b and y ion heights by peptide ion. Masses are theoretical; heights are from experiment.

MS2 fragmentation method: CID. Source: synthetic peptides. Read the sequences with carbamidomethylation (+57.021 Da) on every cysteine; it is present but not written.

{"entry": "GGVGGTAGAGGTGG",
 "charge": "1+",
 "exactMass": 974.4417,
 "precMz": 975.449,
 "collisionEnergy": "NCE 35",
 "mass": [419.1885, 476.2100, 500.2463, 547.2471, 557.2678, 628.3049, 648.2947, 685.3264, 705.3162, 742.3478, 762.3376, 843.3955, 861.4061, 900.4170],
 "intensity": [7, 68, 7, 61, 11, 43, 25, 21, 32, 25, 100, 68, 32, 29],
 "annotation": ["y6", "y7", "b7", "y8", "b8", "b9", "y9", "b10", "y10", "b11", "y11", "b12", "y12", "b13"]}

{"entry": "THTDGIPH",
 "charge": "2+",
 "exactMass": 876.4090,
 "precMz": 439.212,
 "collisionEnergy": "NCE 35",
 "mass": [156.0768, 239.1139, 253.1295, 256.6086, 269.6346, 340.1616, 361.6770, 366.2136, 388.6879, 423.2350, 455.1885, 512.2100, 538.2620, 625.2940, 639.3097, 722.3468],
 "intensity": [11, 86, 65, 1, 1, 10, 5, 3, 25, 14, 8, 4, 15, 49, 100, 13],
 "annotation": ["y1", "b2", "y2", "b5^2", "y5^2", "b3", "b7^2", "y3", "y7^2", "y4", "b4", "b5", "y5", "b6", "y6", "b7"]}

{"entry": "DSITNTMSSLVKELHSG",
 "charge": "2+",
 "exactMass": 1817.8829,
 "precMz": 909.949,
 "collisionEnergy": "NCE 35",
 "mass": [300.1302, 316.1503, 413.2143, 417.1980, 441.7558, 485.2718, 531.2409, 542.2569, 594.3081, 632.2886, 639.3239, 644.8319, 670.3519, 701.8534, 703.8452, 752.3772, 760.3873, 763.3291, 769.4203, 808.9193, 828.9167, 850.3611, 852.4352, 872.4327, 882.5043, 937.3931, 969.5364, 1050.4772, 1056.5684, 1149.5457, 1187.6089, 1277.6406, 1288.6566, 1402.6995, 1406.6832, 1503.7472, 1519.7672],
 "intensity": [10, 2, 8, 8, 1, 1, 2, 9, 2, 6, 5, 8, 38, 11, 10, 38, 7, 11, 20, 56, 72, 9, 41, 100, 22, 5, 18, 6, 36, 10, 24, 2, 16, 21, 18, 7, 32],
 "annotation": ["y3", "b3", "y4", "b4", "y8^2", "y9^2", "b5", "y5", "y11^2", "b6", "b12^2", "y12^2", "y6", "y13^2", "b13^2", "y14^2", "b14^2", "b7", "y7", "y15^2", "b15^2", "b8", "y16^2", "b16^2", "y8", "b9", "y9", "b10", "y10", "b11", "y11", "b12", "y12", "y13", "b13", "y14", "b14"]}

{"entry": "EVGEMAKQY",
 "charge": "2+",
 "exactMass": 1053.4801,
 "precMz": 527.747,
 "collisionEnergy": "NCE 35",
 "mass": [182.0812, 229.1183, 286.1397, 310.1397, 320.6598, 373.1811, 413.6918, 415.1823, 437.2104, 438.2347, 463.2260, 509.2718, 546.2228, 617.2599, 640.3123, 745.3549, 769.3549, 826.3763, 873.4135],
 "intensity": [65, 15, 2, 26, 2, 3, 15, 11, 27, 70, 6, 100, 8, 15, 75, 22, 4, 56, 68],
 "annotation": ["y1", "b2", "b3", "y2", "y5^2", "b7^2", "y7^2", "b4", "b8^2", "y3", "y8^2", "y4", "b5", "b6", "y5", "b7", "y6", "y7", "b8"]}

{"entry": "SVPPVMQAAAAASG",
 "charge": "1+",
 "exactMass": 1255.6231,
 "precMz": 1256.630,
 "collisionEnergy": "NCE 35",
 "mass": [739.3807, 810.4178, 881.4550, 952.4921, 1023.5292, 1070.5299, 1094.5663, 1181.5983],
 "intensity": [2, 3, 6, 9, 15, 100, 19, 19],
 "annotation": ["b7", "b8", "b9", "b10", "b11", "y12", "b12", "b13"]}

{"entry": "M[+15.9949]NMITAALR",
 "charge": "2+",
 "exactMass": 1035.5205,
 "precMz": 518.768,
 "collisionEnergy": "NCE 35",
 "mass": [175.1190, 215.6423, 262.0856, 266.1661, 288.2030, 322.7081, 359.2401, 388.2284, 393.1261, 430.2773, 445.2498, 506.2101, 531.3250, 607.2578, 644.4090, 678.2949, 749.3320, 775.4495, 862.4161, 889.4924],
 "intensity": [22, 3, 38, 2, 17, 2, 19, 7, 58, 27, 7, 46, 91, 6, 100, 5, 13, 43, 32, 12],
 "annotation": ["y1", "y4^2", "b2", "y5^2", "y2", "y6^2", "y3", "y7^2", "b3", "y4", "y8^2", "b4", "y5", "b5", "y6", "b6", "b7", "y7", "b8", "y8"]}

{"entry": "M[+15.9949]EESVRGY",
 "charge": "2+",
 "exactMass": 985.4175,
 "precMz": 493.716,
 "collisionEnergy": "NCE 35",
 "mass": [182.0812, 239.1026, 277.0853, 355.6770, 374.6683, 395.2037, 403.1791, 406.1279, 420.1983, 581.3042, 592.2283, 710.3468, 748.3294, 805.3509, 839.3893],
 "intensity": [5, 17, 38, 3, 25, 49, 14, 43, 5, 78, 3, 100, 14, 3, 18],
 "annotation": ["y1", "y2", "b2", "y6^2", "b6^2", "y3", "b7^2", "b3", "y7^2", "y5", "b5", "y6", "b6", "b7", "y7"]}

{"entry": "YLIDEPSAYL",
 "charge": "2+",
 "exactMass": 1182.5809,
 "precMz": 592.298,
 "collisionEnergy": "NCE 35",
 "mass": [277.1547, 295.1652, 366.2024, 390.2387, 453.2344, 505.2657, 550.2871, 634.3083, 679.3297, 731.3610, 794.3567, 818.3931, 889.4302, 907.4407, 1052.4935],
 "intensity": [11, 13, 3, 7, 3, 11, 100, 100, 5, 3, 8, 2, 36, 7, 51],
 "annotation": ["b2", "y2", "y3", "b3", "y4", "b4", "y5", "b5", "y6", "b6", "y7", "b7", "b8", "y8", "b9"]}

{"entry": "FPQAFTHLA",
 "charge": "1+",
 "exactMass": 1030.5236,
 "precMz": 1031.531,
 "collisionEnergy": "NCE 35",
 "mass": [441.2456, 444.2242, 588.3140, 591.2925, 659.3511, 692.3402, 787.4097, 829.3992, 884.4625, 942.4832],
 "intensity": [2, 1, 2, 3, 10, 4, 4, 25, 2, 100],
 "annotation": ["y4", "b4", "y5", "b5", "y6", "b6", "y7", "b7", "y8", "b8"]}

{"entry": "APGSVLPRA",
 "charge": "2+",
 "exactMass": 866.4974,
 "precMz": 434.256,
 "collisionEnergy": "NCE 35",
 "mass": [169.0972, 226.1186, 313.1506, 343.2088, 350.2110, 389.7321, 398.7374, 412.2191, 456.2929, 525.3031, 555.3613, 642.3933, 699.4148, 796.4676],
 "intensity": [6, 4, 8, 15, 1, 10, 100, 13, 32, 4, 17, 6, 31, 1],
 "annotation": ["b2", "b3", "b4", "y3", "y7^2", "b8^2", "y8^2", "b5", "y4", "b6", "y5", "y6", "y7", "y8"]}

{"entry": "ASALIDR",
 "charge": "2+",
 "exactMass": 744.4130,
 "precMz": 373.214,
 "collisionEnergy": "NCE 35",
 "mass": [159.0764, 175.1190, 230.1135, 258.6606, 290.1459, 294.1792, 337.6952, 343.1976, 403.2299, 456.2816, 516.3140, 571.3086, 587.3511, 674.3832],
 "intensity": [27, 6, 12, 3, 24, 15, 12, 45, 100, 14, 52, 3, 86, 5],
 "annotation": ["b2", "y1", "b3", "y4^2", "y2", "y5^2", "y6^2", "b4", "y3", "b5", "y4", "b6", "y5", "y6"]}

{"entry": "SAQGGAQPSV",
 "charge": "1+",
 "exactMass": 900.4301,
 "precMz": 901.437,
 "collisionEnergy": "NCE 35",
 "mass": [287.1350, 302.1711, 344.1565, 401.1779, 430.2296, 472.2150, 501.2667, 600.2736, 615.3097, 697.3264, 743.3682, 784.3584],
 "intensity": [2, 6, 2, 6, 8, 13, 1, 100, 11, 6, 13, 18],
 "annotation": ["b3", "y3", "b4", "b5", "y4", "b6", "y5", "b7", "y7", "b8", "y8", "b9"]}